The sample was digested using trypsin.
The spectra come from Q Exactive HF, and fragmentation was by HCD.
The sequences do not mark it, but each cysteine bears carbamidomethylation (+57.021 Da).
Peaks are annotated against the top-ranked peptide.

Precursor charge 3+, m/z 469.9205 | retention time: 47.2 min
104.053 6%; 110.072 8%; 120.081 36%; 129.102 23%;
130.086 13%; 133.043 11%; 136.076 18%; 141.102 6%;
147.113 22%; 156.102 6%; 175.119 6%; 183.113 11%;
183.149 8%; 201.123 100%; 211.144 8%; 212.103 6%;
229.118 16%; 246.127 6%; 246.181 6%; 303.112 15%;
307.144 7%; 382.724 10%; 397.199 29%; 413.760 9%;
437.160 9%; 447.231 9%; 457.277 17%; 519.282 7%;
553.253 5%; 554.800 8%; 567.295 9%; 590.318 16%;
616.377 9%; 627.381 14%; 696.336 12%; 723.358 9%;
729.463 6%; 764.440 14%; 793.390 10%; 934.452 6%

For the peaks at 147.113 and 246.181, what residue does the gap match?
Delta = 99.068; match: valine (V) (residue mass 99.068).

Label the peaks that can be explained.
147.11 y1; 246.18 y2; 457.28 y4; 627.38 y6; 764.44 y7; 382.72 y7^2; 519.28 y9^2; 554.80 y10^2; 590.32 y11^2; 229.12 b2; 129.10 y1-H2O; 130.09 y1-NH3; 201.12 a2; 183.15 int LP-CO; 211.14 int LP; 212.10 int PN; 303.11 int AAC; 110.07 immonium H; 133.04 immonium C(cam)

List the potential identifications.
DLAACIHGLPNVK
Confidence: secure, 99%

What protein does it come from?
Isocitrate dehydrogenase [NADP] (LOC116303639, A0A6P8IQ88, Actinia tenebrosa), residues 412 to 424.